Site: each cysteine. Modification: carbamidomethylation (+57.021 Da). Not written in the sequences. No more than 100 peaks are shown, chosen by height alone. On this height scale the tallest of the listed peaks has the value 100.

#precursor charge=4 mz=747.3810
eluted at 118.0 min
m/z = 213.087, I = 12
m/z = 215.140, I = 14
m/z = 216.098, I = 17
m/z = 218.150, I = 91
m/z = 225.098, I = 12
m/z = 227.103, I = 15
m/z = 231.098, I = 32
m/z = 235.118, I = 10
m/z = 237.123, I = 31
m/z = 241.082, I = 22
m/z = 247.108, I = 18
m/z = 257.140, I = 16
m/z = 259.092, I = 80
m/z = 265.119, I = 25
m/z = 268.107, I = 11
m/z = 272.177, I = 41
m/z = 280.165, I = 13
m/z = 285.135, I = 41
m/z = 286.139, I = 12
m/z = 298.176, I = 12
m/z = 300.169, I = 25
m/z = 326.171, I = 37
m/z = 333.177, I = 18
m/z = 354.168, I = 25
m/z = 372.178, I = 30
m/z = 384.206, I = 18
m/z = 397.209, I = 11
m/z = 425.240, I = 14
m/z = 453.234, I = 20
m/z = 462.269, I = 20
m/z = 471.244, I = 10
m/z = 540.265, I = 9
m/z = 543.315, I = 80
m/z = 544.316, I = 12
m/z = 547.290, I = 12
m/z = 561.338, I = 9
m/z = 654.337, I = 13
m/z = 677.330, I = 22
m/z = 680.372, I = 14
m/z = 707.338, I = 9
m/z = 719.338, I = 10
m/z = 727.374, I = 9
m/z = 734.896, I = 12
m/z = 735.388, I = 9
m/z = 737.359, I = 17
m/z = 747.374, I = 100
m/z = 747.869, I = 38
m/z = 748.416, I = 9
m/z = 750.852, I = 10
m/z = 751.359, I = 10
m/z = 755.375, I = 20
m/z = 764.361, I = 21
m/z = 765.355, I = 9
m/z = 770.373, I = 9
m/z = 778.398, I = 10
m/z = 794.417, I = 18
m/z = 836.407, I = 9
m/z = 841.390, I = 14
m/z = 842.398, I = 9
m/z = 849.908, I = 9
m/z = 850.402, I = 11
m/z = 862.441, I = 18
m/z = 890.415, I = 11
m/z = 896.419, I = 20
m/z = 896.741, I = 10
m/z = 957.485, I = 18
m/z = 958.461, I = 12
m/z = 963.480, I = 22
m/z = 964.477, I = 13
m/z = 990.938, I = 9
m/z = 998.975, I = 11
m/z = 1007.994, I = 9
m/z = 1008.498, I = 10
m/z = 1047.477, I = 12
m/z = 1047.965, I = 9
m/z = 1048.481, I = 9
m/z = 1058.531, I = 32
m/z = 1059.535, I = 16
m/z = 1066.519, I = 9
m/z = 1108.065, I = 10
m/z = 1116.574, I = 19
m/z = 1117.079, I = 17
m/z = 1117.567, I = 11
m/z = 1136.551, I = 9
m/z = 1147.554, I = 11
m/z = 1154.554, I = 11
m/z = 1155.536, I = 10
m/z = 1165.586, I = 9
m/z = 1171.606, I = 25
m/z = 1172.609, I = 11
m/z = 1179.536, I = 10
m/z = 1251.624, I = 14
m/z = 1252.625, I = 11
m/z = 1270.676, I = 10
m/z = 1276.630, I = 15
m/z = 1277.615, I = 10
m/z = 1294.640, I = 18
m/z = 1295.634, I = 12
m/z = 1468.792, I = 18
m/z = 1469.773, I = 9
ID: EEIVFHPEIAEHSPTVLTYNHPIDAK
Match probability: 99%
Mods: none
Formula: C136H204N34O42
Precursor error: +2.6 ppm
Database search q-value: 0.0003
Order not fixed by the main ion series: F5-H6, P7-A10, P14-T15, P22-I23, A25-K26
Identified fragments: 215.140 internal LT | 218.150 y(2) | 225.098 internal HS | 227.103 internal PE | 231.098 a(2) | 235.118 internal HP | 237.123 internal TY-CO | 241.082 b(2)-H2O | 247.108 internal TY-H2O | 257.140 internal FH-CO | 259.092 b(2) | 265.119 internal TY | 280.165 internal PTV-H2O | 285.135 internal FH | 286.139 internal SPT | 298.176 internal PTV | 326.171 internal PID | 333.177 y(3) | 354.168 b(3)-H2O | 372.178 b(3) | 384.206 internal VFH | 397.209 internal PIDA | 453.234 b(4)-H2O | 471.244 b(4) | 540.265 internal PEIAE | 543.315 y(5) | 544.316 y(5) isotope | 677.330 internal PEIAEH | 680.372 y(6) | 707.338 b(12)-H2O++ | 734.896 y(13)++ | 737.359 b(6)-H2O | 750.852 b(13)-H2O++ | 751.359 b(13)-H2O++ isotope | 755.375 b(6) | 778.398 y(14)++ | 794.417 y(7) | 849.908 b(15)-H2O++ | 957.485 y(8) | 1058.531 y(9) | 1059.535 y(9) isotope | 1108.065 y(20)-NH3++ | 1116.574 y(20)++ | 1117.079 y(20)++ isotope | 1165.586 b(10) | 1171.606 y(10) | 1172.609 y(10) isotope | 1270.676 y(11) | 1276.630 b(11)-H2O | 1294.640 b(11) | 1295.634 b(11) isotope | 1468.792 y(13)

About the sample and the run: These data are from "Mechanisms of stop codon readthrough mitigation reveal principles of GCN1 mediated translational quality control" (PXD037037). The study covers Caenorhabditis elegans and Homo sapiens. Protease: trypsin. Data were collected with HCD fragmentation on Q Exactive HF.